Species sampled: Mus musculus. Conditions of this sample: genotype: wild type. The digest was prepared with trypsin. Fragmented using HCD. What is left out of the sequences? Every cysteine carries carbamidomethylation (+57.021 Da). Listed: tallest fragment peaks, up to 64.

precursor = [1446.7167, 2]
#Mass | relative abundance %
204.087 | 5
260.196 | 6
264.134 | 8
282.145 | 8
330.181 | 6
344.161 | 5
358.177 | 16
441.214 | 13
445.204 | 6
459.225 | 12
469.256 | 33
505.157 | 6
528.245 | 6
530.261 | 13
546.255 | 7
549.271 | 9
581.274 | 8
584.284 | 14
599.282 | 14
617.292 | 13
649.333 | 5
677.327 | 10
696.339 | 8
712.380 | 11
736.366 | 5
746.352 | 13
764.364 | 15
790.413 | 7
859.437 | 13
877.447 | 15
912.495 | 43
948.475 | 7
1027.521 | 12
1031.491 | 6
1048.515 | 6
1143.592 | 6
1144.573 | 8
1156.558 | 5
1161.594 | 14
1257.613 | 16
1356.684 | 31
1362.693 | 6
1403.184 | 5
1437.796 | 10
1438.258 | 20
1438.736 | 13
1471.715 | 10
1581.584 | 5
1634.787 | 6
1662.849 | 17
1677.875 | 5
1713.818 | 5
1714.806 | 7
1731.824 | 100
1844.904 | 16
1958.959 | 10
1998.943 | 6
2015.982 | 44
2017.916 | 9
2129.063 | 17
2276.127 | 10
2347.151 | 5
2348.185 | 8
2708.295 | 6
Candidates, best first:
1. SPPYTAFLGNLPYDVTEDSIKDFFR | 99%
Modifications: none
Formula: C135H194N30O41
Theoretical neutral mass: 2891.4018 Da
Precursor error: +5.9 ppm
Matched intensity: 78%
Bonds covered: 21 of 24
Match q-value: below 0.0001
Source protein: Eukaryotic translation initiation factor 4B (Eif4b, Q8BGD9)
Position in protein: 93-117
Organism: Mus musculus
Neutral mass: 2891.419 Da
Residues whose order the peaks leave open: S19-I20, F23-R25
Marked peaks: 1731.824 y14, 2015.982 y17, 912.495 y7, 469.256 y3, 1356.684 y11, 2129.063 y18, 1257.613 y10, 358.177 internal-PPY, 1844.904 y15, 877.447 b8, 764.364 b7, 1161.594 b11, 599.282 b6-H2O, 584.284 y4, 617.292 b6, 746.352 b7-H2O, 530.261 internal-PPYTA, 859.437 b8-H2O, 459.225 internal-PPYT, 1027.521 y8, 712.380 y5, 1958.959 y16, 677.327 internal-PPYTAF, 1471.715 y12, 2276.127 y19, 282.145 b3, 1144.573 b11-NH3, 264.134 b3-H2O, 546.255 b5, 1714.806 y14-NH3, 1048.515 b10, 1998.943 y17-NH3, 1031.491 b10-NH3, 1634.787 y13, 528.245 b5-H2O, 2708.295 y23, 445.204 b4, 1143.592 b11-H2O, 2347.151 y20, 1403.184 y24²⁺, 736.366 y12²⁺, 1156.558 y9, 1713.818 y14-H2O